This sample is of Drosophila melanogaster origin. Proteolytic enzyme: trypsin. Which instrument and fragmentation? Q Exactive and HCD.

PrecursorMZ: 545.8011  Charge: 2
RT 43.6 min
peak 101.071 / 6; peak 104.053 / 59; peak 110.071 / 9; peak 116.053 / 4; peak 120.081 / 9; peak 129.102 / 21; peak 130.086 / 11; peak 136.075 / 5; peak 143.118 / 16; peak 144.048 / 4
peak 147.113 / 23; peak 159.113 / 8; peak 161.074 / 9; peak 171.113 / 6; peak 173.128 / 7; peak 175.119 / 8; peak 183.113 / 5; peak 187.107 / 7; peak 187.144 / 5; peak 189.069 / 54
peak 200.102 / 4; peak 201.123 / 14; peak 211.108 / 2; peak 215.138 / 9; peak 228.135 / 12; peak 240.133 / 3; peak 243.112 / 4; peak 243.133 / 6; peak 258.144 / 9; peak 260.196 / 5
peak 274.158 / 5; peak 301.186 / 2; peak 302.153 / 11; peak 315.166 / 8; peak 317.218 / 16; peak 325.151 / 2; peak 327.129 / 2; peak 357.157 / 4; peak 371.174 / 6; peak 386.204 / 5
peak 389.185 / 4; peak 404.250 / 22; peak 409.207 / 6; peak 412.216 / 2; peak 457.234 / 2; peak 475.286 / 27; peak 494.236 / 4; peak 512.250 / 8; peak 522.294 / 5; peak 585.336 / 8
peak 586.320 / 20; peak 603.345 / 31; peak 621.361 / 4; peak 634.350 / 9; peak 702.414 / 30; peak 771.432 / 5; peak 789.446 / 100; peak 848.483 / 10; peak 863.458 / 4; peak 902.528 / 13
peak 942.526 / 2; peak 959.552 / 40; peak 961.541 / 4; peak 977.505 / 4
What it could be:
1) MGISVQASGIK (prob. 0.99)
Modifications: none
Elemental formula: C46H83N13O15S
Calculated monoisotopic mass: 1089.5852 Da
Error: +2.2 ppm
Bonds covered: 10 of 10
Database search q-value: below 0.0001
Precursor neutral mass: 1089.588 Da
Order not fixed by the main ion series: none
Interpreted peaks:
147.11	y1
260.20	y2
317.22	y3
404.25	y4
475.29	y5
603.35	y6
702.41	y7
789.45	y8
902.53	y9
959.55	y10
189.07	b2
302.15	b3
389.19	b4
129.10	y1-H2O
130.09	y1-NH3
585.34	y6-H2O
586.32	y6-NH3
771.43	y8-H2O
942.53	y10-NH3
371.17	b4-H2O
161.07	a2
274.16	a3
143.12	internal GI-CO
159.11	internal SV-CO
171.11	internal GI
173.13	internal IS-CO
183.11	internal IS-H2O
187.11	internal SV
200.10	internal QA
201.12	internal IS
228.14	internal VQ
240.13	internal GIS-H2O
258.14	internal GIS
315.17	internal SVQ
386.20	internal SVQA
101.07	Q immonium
104.05	M immonium